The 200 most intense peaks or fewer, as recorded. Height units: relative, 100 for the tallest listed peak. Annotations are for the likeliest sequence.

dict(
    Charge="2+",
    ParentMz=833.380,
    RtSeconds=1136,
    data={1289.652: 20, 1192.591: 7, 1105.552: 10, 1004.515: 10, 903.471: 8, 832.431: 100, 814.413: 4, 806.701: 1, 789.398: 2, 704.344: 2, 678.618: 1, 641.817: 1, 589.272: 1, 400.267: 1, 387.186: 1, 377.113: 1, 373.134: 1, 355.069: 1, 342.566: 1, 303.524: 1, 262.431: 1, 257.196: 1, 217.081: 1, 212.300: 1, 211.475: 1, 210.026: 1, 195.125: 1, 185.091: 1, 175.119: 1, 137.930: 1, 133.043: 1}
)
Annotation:
m/z 133.043: immonium C(cam)
m/z 175.119: y1
m/z 185.091: int. PS
m/z 217.081: b2
m/z 377.113: b3
m/z 387.186: int. PSTT
m/z 814.413: y7-18
m/z 903.471: y8
m/z 1004.515: y9
m/z 1105.552: y10
m/z 1192.591: y11
m/z 1289.652: y12
First choice: TDC[Carbamidomethyl]PSTTAPSSTVWR
How sure: 99%
Molecular formula: C69H108N20O26S; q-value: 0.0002; Protein: Uncharacterized protein (CHLRE_01g010400v5, A8HP72); Taxon: Chlamydomonas reinhardtii; Observed mass: 1664.745 Da; Stretches of unproven order: T1-D2, A8-W14

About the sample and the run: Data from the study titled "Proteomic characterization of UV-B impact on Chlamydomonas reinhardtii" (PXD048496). Sample from Chlamydomonas reinhardtii. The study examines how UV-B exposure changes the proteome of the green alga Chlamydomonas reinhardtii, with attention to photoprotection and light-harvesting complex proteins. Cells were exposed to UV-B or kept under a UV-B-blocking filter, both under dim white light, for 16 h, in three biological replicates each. The sample: material: cells, membrane-enriched pellet; treatment: UV-B; time: 16 h; medium: High Salt Medium. Proteins were proteolysed with trypsin. Instrument: Q Exactive HF.